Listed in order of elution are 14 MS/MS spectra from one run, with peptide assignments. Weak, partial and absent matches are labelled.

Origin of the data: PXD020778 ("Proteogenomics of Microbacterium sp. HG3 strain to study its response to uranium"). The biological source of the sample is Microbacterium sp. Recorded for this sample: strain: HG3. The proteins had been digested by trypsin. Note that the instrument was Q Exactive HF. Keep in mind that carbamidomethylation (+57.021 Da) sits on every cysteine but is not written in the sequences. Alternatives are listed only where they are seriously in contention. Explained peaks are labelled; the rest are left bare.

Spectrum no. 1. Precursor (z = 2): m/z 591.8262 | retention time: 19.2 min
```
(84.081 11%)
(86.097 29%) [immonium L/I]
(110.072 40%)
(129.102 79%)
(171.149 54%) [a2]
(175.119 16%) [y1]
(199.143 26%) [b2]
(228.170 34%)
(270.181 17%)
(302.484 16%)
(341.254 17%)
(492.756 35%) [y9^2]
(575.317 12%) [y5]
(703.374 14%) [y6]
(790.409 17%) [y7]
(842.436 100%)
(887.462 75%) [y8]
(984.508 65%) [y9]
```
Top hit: VVPPSQSEAIR, 0.99
Mods: none
Intensity explained: 52%
Bonds covered: 6 of 10

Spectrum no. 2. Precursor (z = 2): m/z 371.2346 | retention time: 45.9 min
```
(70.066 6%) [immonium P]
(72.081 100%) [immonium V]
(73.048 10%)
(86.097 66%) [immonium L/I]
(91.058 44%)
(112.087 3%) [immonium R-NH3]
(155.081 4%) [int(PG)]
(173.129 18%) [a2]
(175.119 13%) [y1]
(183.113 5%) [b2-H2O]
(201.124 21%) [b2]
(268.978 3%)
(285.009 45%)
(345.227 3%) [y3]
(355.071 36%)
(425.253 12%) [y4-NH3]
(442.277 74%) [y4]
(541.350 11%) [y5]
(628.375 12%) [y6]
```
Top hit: LSVPGLR, 0.99
Mods: none
Intensity explained: 72%
Bonds covered: 5 of 6

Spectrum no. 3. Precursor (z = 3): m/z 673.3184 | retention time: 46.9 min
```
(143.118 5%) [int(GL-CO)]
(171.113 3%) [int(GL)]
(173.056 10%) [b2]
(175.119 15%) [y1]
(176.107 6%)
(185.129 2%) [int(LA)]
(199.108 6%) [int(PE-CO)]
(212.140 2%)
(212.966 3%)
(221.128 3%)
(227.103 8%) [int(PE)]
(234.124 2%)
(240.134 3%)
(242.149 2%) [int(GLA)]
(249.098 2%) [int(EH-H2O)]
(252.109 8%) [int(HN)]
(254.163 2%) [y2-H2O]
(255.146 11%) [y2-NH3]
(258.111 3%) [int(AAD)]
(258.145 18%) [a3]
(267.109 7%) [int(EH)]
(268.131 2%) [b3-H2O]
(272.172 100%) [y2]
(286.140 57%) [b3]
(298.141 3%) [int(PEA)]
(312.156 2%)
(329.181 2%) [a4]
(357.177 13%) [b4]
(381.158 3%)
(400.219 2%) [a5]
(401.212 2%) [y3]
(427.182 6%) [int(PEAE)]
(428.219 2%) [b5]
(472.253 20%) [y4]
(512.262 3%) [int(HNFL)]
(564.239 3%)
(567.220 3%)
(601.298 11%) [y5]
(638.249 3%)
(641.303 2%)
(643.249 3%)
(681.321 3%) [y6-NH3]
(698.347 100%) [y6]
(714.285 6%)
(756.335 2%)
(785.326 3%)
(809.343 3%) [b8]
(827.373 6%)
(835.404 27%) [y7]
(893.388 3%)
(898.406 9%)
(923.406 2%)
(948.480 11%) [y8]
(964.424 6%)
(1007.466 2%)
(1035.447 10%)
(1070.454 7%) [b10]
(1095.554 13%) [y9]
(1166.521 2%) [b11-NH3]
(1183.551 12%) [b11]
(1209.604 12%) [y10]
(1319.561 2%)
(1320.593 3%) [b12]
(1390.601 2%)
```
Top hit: DGLAADEHNFLHPEAEPR, 0.99
Mods: none
Intensity explained: 85%
Bonds covered: 14 of 17

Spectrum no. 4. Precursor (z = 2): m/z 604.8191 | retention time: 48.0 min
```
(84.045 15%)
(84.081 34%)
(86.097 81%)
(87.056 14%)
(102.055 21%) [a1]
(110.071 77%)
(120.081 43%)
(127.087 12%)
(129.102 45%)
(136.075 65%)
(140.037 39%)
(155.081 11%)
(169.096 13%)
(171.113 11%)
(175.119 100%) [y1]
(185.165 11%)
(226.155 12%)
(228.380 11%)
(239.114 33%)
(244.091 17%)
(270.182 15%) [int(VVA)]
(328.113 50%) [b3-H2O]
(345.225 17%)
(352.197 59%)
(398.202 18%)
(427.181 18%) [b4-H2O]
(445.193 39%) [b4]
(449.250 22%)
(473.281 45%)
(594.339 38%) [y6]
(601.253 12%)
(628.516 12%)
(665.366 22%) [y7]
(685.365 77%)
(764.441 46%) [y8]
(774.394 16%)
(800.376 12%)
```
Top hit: [+42.0106]-SDTVVAPPGAPR, 0.90
Mods: acetylation on the N-terminus
Intensity explained: 30%
Bonds covered: 4 of 11

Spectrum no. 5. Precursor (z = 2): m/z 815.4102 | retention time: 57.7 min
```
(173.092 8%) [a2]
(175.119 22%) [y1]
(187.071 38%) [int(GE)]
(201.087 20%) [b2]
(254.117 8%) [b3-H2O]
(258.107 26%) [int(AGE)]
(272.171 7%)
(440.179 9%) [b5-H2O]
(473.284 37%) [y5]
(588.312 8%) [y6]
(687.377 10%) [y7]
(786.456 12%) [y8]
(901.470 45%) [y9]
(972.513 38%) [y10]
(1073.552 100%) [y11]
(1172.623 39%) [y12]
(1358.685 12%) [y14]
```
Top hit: EAAGEVTADVVDGGLAR, 0.99
Mods: none
Intensity explained: 98%
Bonds covered: 11 of 16

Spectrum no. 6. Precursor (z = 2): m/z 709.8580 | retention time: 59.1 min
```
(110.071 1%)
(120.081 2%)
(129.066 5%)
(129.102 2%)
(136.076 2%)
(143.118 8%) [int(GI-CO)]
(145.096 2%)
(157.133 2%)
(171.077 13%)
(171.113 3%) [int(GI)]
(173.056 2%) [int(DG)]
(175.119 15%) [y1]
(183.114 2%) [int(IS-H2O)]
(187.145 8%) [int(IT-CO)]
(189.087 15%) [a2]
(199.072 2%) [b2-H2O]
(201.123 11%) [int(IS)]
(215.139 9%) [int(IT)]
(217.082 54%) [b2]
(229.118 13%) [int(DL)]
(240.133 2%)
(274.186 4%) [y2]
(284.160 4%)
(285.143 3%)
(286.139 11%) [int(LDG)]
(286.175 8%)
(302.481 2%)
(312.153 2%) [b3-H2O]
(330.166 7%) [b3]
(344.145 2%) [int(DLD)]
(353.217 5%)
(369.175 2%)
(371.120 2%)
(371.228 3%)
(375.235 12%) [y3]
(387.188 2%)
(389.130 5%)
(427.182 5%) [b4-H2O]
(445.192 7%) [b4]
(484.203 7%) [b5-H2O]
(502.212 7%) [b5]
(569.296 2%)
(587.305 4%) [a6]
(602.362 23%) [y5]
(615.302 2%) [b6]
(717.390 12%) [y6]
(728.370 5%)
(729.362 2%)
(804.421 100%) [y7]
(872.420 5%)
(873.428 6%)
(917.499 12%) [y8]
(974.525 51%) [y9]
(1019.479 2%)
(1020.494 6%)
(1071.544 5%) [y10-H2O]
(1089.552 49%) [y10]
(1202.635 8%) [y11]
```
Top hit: TDLDGISDNITVR, 0.99
Mods: none
Intensity explained: 84%
Bonds covered: 10 of 12

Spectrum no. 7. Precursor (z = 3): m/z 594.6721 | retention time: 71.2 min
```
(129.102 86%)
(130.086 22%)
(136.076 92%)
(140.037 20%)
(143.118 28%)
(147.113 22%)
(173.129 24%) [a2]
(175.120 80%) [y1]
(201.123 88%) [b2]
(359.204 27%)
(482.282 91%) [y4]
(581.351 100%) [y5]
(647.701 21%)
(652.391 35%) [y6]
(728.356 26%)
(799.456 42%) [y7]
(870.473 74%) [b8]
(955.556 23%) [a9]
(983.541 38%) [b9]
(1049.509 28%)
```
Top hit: LSELDRGVIFAVAHVR, 0.90
Mods: none
Intensity explained: 62%
Bonds covered: 7 of 15

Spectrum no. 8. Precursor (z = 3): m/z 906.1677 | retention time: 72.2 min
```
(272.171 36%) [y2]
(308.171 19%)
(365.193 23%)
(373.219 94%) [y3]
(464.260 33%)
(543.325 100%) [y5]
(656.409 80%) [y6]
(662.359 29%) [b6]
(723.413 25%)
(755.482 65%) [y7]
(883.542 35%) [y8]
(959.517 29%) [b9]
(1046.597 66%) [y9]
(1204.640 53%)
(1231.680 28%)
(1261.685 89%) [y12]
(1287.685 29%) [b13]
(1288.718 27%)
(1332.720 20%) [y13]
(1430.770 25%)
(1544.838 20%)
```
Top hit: VPLSQHPTVTLGGPAGGTYQVIGITPR, 0.90
Mods: none
Intensity explained: 73%
Bonds covered: 12 of 26

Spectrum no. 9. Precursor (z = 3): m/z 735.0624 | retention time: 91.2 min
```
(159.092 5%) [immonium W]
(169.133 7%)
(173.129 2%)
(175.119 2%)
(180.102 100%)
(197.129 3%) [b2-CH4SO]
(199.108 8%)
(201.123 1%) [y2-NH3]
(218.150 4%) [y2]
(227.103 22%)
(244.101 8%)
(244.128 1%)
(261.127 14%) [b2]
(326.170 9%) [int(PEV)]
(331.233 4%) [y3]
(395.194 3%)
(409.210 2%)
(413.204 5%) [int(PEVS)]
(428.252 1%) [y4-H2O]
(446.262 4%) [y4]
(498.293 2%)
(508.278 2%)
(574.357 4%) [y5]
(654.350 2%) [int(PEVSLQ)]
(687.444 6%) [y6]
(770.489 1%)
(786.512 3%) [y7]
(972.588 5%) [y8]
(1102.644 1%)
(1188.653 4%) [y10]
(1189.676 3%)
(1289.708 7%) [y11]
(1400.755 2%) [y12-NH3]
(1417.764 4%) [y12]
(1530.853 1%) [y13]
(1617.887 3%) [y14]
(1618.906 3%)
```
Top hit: IM[+15.9949]PEVSLQTSEWVLKDLAK, 0.99
Mods: oxidation on M2
Intensity explained: 36%
Bonds covered: 13 of 18

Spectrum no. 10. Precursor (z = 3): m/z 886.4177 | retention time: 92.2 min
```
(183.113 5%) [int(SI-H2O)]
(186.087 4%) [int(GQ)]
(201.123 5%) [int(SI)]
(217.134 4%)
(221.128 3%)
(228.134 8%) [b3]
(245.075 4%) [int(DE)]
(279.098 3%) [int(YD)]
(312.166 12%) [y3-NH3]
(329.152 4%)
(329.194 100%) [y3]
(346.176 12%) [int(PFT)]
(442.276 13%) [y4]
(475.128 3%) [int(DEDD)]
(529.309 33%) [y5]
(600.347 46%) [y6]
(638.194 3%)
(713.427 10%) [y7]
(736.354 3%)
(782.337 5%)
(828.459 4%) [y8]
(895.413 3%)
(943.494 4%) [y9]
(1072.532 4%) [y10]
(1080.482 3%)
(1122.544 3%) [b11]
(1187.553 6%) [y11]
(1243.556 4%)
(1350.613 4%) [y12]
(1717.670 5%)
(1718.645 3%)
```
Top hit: GAVPFTYTGDLGQYDEDDIASIPGR, 0.99
Mods: none
Intensity explained: 88%
Bonds covered: 12 of 24

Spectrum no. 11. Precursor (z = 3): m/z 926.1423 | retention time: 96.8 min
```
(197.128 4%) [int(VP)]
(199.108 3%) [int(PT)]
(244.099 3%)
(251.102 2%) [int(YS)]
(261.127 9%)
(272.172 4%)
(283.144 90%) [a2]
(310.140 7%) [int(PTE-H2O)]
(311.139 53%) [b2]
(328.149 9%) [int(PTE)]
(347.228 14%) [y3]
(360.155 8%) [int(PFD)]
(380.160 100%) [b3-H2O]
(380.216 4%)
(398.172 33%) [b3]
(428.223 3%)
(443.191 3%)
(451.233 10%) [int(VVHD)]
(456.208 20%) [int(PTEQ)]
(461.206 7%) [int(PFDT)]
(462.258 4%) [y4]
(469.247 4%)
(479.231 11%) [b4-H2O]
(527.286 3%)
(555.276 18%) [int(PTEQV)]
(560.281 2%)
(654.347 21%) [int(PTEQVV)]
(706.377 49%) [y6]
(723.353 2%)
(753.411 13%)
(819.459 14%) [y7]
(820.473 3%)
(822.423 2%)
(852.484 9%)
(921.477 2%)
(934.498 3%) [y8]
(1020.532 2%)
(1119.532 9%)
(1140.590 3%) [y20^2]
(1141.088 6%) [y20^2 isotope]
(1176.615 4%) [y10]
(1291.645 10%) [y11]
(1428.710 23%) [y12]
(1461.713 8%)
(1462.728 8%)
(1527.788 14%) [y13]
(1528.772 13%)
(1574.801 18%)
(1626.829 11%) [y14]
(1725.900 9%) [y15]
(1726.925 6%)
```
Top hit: FYSVPTEQVVVVHDELDIPFDTVK, 0.99
Mods: none
Intensity explained: 81%
Bonds covered: 14 of 23

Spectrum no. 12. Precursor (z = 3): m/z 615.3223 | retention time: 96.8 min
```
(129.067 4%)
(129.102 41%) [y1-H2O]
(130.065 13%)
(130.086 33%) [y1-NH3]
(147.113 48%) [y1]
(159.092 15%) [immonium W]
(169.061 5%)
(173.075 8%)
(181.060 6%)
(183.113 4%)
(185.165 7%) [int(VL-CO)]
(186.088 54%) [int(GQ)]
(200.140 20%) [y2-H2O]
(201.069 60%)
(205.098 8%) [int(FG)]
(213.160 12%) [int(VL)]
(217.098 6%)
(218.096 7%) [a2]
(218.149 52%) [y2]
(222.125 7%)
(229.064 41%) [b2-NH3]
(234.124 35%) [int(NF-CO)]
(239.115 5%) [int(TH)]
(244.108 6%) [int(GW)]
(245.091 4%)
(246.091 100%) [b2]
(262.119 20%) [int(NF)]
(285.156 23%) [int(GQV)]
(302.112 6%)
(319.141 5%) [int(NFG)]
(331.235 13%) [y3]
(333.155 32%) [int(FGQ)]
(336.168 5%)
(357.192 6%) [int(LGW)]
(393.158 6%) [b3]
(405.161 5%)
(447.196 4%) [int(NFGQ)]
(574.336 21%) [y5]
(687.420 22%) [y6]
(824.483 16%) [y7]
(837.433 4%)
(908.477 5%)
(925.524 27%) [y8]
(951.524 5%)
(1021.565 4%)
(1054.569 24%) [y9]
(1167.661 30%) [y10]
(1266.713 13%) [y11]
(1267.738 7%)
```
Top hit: MNFGQVLETHLGWIAK, 0.99
Mods: none
Intensity explained: 82%
Bonds covered: 12 of 15

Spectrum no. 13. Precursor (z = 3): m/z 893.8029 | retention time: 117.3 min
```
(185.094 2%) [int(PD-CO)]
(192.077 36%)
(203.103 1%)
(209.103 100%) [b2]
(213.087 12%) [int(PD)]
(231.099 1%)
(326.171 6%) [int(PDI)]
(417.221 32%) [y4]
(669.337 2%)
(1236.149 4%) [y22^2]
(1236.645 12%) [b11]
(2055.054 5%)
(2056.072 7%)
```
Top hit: AHPDIFNSLLQILEEGRLTDGQGR, 0.60

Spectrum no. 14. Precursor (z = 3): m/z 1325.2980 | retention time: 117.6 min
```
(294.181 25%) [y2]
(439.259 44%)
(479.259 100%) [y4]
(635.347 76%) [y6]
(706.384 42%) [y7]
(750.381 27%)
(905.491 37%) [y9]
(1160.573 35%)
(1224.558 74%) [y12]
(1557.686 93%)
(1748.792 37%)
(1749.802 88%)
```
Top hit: GYVSFKPNPEWWGDAPLLDEVTM[+15.9949]TGM[+15.9949]DAQAGVNAFK, 0.55